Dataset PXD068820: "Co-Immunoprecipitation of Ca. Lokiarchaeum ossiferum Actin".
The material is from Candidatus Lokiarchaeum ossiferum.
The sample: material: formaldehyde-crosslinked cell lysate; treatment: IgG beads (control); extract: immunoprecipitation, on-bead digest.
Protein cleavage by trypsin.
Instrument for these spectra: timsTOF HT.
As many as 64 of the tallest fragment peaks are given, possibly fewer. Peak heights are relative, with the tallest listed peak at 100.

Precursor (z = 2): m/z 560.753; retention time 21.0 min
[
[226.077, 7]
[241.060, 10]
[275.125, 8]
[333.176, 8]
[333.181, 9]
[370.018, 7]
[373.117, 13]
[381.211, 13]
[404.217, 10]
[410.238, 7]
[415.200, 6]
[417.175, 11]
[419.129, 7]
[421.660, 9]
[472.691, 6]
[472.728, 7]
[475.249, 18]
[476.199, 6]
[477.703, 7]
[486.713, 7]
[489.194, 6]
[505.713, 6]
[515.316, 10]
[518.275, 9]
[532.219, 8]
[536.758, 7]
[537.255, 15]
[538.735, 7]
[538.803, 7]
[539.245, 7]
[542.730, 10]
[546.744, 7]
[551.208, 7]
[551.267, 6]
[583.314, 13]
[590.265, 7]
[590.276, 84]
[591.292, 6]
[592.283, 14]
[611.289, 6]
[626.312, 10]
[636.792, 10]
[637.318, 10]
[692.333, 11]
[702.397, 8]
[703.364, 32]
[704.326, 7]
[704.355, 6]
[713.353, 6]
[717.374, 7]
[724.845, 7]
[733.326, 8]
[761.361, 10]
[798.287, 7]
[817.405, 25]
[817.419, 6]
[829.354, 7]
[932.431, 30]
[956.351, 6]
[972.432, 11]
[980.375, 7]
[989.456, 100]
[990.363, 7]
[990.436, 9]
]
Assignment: MGDNIDAAGEK (99%)
Modifications: none
Share of listed intensity explained: 42%
Backbone bonds with an ion: 8 of 10
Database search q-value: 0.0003
Measured neutral mass: 1119.491 Da
Order not fixed by the main ion series: G9-K11
Labelled peaks: 333.18: y3+, 404.22: y4+, 475.25: y5+, 486.71: y10-NH3++, 590.28: y6+, 703.36: y7+, 817.41: y8+, 932.43: y9+, 972.43: y10-NH3+, 989.46: y10+